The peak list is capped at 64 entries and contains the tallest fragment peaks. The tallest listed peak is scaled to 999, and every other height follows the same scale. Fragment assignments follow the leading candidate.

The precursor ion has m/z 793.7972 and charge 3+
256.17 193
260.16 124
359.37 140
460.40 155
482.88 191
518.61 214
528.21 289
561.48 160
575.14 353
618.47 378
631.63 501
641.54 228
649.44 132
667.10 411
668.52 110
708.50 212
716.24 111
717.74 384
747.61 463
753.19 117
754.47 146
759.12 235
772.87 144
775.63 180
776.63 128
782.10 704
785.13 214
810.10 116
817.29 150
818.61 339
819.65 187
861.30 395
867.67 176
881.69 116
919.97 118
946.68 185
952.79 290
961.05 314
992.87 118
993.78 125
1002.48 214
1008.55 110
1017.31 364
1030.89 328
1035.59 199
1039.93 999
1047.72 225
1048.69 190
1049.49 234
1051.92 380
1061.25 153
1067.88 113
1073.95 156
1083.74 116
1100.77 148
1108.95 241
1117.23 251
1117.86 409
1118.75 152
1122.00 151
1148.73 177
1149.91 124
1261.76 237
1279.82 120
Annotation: 260.16 y2+ +IK, 359.37 y3+ +V, 460.40 y4+ +T, 561.48 y5+ +T, 618.47 y6+ +G, 747.61 y7+ +E, 818.61 y8+ +A, 946.68 y9+ +Q, 1047.72 y10+ +T, 528.21 b4+, 641.54 b5+ +I, 1035.59 b9+, 1148.73 b10+ +L, 575.14 b10++, 1261.76 b11+ +L, 631.63 b11++, 667.10 b12++ +A, 717.74 b13++ +T, 817.29 b15++ +QA, 881.69 b16++ +E, 1117.23 b21++, 1051.92 b20-H2O++, 708.50 y14++ or b13-H2O++, 819.65 y8+ 13C, 1149.91 b10+ 13C
Shortlist: {"[Carbamidomethyl]-LIDEIPIIALLATQAEGTTVIK": "50%", "LIDE[Carbamidomethyl]IPIIALLATQAEGTTVIK": "5%"}
These differ only in where the modification sits.
Measured neutral mass: 2378.370 Da

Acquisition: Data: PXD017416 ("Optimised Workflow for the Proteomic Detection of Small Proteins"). Sample organism: Bacillus subtilis subsp. subtilis str. 168. It compares small protein enrichment on small-pore solid phase material, alternative proteases to trypsin (Lys-C, Arg-C, chymotrypsin) and a proteogenomic search database, and applies the protocol to cells grown under 14 conditions. The sample: strain: 168 trp+; material: cells; extract: trypsin digest; method: LTQ Orbitrap Elite, CID. The protease here was trypsin. Precursors were fragmented using CID. Fragment m/z values are accurate only to about 0.5.